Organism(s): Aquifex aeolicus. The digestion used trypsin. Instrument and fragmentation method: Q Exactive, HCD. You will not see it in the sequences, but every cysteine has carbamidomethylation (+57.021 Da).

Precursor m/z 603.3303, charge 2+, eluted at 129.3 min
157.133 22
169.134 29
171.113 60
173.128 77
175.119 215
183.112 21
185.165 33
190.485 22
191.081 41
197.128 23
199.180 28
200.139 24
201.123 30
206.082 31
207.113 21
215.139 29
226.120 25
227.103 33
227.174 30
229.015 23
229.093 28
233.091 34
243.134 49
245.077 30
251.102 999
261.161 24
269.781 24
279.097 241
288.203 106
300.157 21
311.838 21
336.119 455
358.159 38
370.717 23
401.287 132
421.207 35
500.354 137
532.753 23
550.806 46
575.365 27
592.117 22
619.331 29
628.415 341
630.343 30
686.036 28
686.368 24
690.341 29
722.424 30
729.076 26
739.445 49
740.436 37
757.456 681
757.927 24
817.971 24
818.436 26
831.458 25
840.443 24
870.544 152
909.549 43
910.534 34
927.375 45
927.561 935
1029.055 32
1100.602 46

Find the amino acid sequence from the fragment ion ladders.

From precursor m/z 603.3303 and charge 2+, the neutral mass comes to 1204.646 Da.

Reading from the C-terminal end, the y series starts at water plus a proton (19.018):
y1 175.119: +156.101 = R
y2 288.203: +113.084 = L/I
y3 401.287: +113.084 = L/I
y4 500.354: +99.067 = V
y5 628.415: +128.061 = Q
y6 757.456: +129.041 = E
y7 870.544: +113.088 = L/I
y8 927.561: +57.017 = G
Last y ion to MH+: 278.09 = possibly D + Y, or F + M, or M + M(+15.99) (order not shown)

b series, reading in from the N-terminus, initial value a proton (1.007):
b2 279.097: +278.090 = possibly D + Y, or F + M, or M + M(+15.99) (order not shown)
b3 336.119: +57.022 = G

Together the steps give <278.090>GLEQVLLR, with each open stretch written as its mass. Read L as L or I.

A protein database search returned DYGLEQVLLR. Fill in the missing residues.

278.090 Da is DY, whose residues add up to 278.090.
Calculated mass 1204.645 Da; observed 1204.646 Da.

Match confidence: high, 99%
Ion assignments:
ion	m/z
y1	175.119
y2	288.203
y3	401.287
y4	500.354
y5	628.415
y6	757.456
y7	870.544
y8	927.561
b2	279.097
b3	336.119
y6-H2O	739.445
y6-NH3	740.436
y6-NH3++	370.717
y8-H2O	909.549
y8-NH3	910.534
a2	251.102
int GL	171.113
int LL-CO	199.180
int LE-CO	215.139
int LL	227.174
int LE	243.134
int GLE	300.157